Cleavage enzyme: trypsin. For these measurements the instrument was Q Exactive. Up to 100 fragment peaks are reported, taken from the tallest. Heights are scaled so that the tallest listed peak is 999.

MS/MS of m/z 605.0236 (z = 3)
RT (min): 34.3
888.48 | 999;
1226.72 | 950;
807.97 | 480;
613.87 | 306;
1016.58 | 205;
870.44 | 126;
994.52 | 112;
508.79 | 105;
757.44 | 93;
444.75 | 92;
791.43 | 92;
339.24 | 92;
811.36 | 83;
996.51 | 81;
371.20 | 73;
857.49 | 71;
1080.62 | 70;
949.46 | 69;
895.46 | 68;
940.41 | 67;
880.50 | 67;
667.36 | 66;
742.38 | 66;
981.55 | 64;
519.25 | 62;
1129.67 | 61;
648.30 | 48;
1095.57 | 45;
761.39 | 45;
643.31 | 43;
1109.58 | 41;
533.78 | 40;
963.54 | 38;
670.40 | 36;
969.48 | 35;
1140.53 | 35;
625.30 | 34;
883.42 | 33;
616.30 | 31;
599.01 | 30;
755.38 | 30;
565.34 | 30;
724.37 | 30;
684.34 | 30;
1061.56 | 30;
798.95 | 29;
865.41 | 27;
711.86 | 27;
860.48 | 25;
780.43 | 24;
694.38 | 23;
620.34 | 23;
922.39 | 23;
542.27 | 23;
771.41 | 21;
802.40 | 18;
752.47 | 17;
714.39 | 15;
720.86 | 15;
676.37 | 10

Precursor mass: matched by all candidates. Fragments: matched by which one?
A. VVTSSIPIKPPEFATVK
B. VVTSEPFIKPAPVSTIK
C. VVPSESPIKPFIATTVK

VVTSSIPIKPPEFATVK, candidate A. Looking at matched b and y ions, we get 14 for A, 3 for B and 2 for C.

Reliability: 99%
Peak assignments:
565.34: y5
694.38: y6
791.43: y7
888.48: y8
444.75: y8^2+
1016.58: y9
508.79: y9^2+
1129.67: y10
1226.72: y11
613.87: y11^2+
670.40: y12^2+
757.44: y14^2+
807.97: y15^2+
857.49: y16^2+
676.37: y6-H2O
798.95: y15-H2O^2+
599.01: prec-H2O^3+
339.24: int PIK
643.31: int PPEFAT